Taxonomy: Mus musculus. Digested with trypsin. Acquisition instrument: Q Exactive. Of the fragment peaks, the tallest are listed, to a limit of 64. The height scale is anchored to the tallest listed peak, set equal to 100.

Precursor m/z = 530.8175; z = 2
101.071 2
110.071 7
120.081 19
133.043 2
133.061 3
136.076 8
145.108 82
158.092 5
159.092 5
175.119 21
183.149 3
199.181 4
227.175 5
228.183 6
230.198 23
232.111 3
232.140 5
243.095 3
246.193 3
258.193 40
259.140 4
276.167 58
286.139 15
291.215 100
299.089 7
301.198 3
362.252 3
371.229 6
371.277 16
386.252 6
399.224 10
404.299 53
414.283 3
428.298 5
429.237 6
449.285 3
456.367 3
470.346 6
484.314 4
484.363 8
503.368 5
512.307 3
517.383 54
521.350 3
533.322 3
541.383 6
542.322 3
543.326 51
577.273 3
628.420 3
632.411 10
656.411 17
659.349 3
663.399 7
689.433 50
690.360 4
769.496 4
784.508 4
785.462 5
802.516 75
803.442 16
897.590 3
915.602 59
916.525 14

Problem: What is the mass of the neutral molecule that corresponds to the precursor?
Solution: In daltons, 1059.620, from (m/z − 1.00728) × 2.

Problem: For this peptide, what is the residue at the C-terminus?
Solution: Arginine, symbol R.

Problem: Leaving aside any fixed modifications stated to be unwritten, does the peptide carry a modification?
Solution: Yes: an iTRAQ 4-plex tag on the N-terminus.

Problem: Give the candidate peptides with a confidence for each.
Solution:
- (+144.10)-ILLWDTR (confidence 98%)

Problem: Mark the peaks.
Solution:
  145.108 cleaved tag
  276.167 y2
  258.193 b1
  230.198 a1
  175.119 y1
  803.442 y6
  371.277 b2
  484.363 b3
  159.092 Imm-W
  785.462 b5
  158.092 y1-NH3
  690.360 y5
  259.140 y2-NH3
  577.273 y4
  456.367 a3

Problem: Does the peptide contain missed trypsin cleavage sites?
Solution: No missed cleavages.

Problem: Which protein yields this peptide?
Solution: Methylosome protein WDR77 (Wdr77, Q99J09), residues 192 to 198.

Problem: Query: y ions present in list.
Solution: y1, y2, y4, y5 and y6.